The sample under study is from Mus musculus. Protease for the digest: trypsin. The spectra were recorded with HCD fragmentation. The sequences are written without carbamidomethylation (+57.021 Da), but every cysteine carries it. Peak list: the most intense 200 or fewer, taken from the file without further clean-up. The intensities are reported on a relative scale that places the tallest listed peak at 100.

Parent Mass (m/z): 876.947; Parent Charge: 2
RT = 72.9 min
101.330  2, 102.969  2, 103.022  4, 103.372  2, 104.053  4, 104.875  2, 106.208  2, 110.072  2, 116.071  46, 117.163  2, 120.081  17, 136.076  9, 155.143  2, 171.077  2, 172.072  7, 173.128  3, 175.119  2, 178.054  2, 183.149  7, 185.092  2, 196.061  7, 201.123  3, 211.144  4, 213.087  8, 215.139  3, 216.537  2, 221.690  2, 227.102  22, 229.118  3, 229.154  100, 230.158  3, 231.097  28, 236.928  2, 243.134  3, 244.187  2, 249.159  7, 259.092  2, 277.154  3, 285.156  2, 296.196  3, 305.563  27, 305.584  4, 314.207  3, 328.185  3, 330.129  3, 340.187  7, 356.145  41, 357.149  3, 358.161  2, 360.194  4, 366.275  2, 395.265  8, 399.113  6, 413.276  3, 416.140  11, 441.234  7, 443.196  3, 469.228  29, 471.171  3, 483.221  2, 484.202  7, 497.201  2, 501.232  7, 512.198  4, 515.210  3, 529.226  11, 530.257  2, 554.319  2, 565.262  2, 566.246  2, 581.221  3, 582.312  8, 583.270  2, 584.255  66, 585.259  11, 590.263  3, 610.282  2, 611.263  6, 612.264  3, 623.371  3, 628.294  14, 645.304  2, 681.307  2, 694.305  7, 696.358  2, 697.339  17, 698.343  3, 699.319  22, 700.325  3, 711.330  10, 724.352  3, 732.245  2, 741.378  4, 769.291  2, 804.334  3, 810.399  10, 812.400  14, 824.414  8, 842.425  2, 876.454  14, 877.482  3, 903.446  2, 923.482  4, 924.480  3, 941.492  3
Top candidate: GNEDIVITVIPEEIDP (prob. 99%)
PTMs: none; Molecular formula: C77H125N17O29; Monoisotopic mass: 1751.8829 Da; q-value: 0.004; From protein: Serine protease HTRA1 (Htra1, Q9R118); Position in protein: 465-480; Observed mass: 1751.879 Da
Fragment matches: y1 at 116.071, b2 at 172.072, y2-H2O at 213.087, y2 at 231.097, internal-VIT-H2O at 296.196, internal-VIT at 314.207, internal-DIV at 328.185, internal-IPE at 340.187, internal-PEE at 356.145, internal-PEE M+1 at 357.149, internal-EDI at 358.161, b4-NH3 at 399.113, internal-VITV at 413.276, b4 at 416.140, internal-IPEE at 469.228, a5 at 501.232, b5-NH3 at 512.198, b5 at 529.226, y5-H2O at 584.255, y5-H2O M+1 at 585.259, b6-H2O at 610.282, b6-NH3 at 611.263, b6-NH3 M+1 at 612.264, b6 at 628.294, y6-H2O at 681.307, y6 at 699.319, y6 M+1 at 700.325, b7-NH3 at 724.352, b7 at 741.378, y7 at 812.400, b8-H2O at 824.414, b8 at 842.425, b9-H2O at 923.482, b9-H2O M+1 at 924.480, b9 at 941.492